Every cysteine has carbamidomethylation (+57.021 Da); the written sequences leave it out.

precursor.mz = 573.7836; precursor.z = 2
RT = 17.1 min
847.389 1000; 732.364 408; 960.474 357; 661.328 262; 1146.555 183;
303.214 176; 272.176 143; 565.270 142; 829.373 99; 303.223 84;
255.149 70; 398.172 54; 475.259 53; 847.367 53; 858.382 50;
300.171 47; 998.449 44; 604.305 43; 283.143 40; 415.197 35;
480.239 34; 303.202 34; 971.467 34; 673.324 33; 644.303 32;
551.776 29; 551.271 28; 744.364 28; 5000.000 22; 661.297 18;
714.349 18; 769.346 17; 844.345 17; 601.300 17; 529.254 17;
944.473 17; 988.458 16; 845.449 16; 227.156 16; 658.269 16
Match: WLDAGEGDKR
Probability: 99%
Alternatives: none
Calculated monoisotopic mass: 1145.5465 Da; Precursor error: +5.3 ppm; Matched intensity: 79%; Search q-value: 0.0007
Annotated peaks:
  272.176 a2
  300.171 b2
  303.214 y2
  415.197 b3
  475.259 y4
  565.270 p-NH3++
  604.305 y5
  644.303 y6-NH3
  661.328 y6
  714.349 y7-H2O
  732.364 y7
  829.373 y8-H2O
  844.345 b8
  847.389 y8
  960.474 y9
  1146.555 p

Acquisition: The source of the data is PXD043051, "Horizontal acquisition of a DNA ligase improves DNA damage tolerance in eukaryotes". Sample organism: Adineta vaga. Conditions of this sample: material: whole animal soluble protein extract. The digest was prepared with trypsin. What were the spectra measured on? timsTOF Pro.